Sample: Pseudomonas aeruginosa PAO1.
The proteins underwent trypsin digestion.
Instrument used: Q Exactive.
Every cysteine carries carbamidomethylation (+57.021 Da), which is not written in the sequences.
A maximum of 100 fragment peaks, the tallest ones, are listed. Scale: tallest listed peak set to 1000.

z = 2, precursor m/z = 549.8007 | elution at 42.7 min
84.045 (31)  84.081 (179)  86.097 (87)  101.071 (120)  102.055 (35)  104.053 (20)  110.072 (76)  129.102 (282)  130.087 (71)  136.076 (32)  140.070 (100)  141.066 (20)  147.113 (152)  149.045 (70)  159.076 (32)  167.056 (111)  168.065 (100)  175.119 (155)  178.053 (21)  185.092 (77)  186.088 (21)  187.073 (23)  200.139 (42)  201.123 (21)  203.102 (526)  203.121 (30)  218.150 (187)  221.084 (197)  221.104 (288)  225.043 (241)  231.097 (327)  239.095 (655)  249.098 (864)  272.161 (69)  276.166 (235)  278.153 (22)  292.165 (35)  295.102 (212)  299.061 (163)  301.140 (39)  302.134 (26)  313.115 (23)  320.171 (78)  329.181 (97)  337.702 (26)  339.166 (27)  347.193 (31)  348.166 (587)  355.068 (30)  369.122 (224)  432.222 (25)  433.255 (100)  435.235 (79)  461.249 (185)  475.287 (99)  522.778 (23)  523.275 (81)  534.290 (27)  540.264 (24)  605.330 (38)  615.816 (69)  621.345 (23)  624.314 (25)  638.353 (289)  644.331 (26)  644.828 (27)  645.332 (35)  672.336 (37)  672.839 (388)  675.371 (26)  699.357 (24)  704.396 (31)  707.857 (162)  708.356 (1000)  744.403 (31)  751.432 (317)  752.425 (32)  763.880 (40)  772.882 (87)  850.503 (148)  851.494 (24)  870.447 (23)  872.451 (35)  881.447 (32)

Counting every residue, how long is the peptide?
A total of 9 residues.

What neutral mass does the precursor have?
In daltons, 1097.587, from (m/z − 1.00728) × 2.

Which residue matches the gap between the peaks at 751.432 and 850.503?
gap=99.071; residue=valine (V); residue mass=99.068

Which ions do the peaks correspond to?
147.113 = y1, 218.150 = y2, 347.193 = y3, 475.287 = y4, 638.353 = y5, 751.432 = y6, 850.503 = y7, 249.098 = b2, 348.166 = b3, 461.249 = b4, 624.314 = b5, 881.447 = b7, 129.102 = y1-H2O, 130.087 = y1-NH3, 200.139 = y2-H2O, 201.123 = y2-NH3, 329.181 = y3-H2O, 432.222 = b7-H2O++, 84.045 = a1, 221.104 = a2, 320.171 = a3, 433.255 = a4, 534.290 = int. IYKE, 84.081 = immonium K-NH3, 86.097 = immonium L/I, 101.071 = immonium Q, 102.055 = immonium E, 110.072 = immonium H, 136.076 = immonium Y

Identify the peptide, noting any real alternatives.
[-17.0265]-QHVIYKEAK
Assignment confidence: 99%

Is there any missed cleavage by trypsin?
Yes, 1: after K6.

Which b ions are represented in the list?
b2, b3, b4, b5 and b7.

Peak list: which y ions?
y1, y2, y3, y4, y5, y6 and y7.

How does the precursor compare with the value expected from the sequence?
Expected m/z 549.8007; deviation -0.1 ppm.